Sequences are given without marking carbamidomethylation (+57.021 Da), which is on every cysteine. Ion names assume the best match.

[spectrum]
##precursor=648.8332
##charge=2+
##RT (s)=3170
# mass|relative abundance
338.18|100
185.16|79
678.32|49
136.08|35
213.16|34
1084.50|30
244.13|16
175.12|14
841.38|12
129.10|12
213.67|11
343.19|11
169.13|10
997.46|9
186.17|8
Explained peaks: 175.12 y1 +R, 338.18 y2 +Y, 678.32 y6, 841.38 y7 +Y, 1084.50 y10 +SGV, 213.16 b2 +VL, 185.16 a2, 244.13 int. SGV, 136.08 immonium Y, 186.17 a2 13C
Likeliest peptide: VLSGVYPAGDYR
Estimated confidence: almost certain, 99%
Modified residues: none
Calculated mass: 1295.6510 Da
Precursor mass error: +0.7 ppm
Bonds covered: 5 of 11
Residues whose order the peaks leave open: V1-L2, S3-V5, P7-D10

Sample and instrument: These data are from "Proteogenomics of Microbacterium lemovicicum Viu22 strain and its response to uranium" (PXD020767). Species of origin: Microbacterium sp. LEw-1055. Sample details: strain: Viu22. Digest: trypsin. Instrument = Q Exactive HF.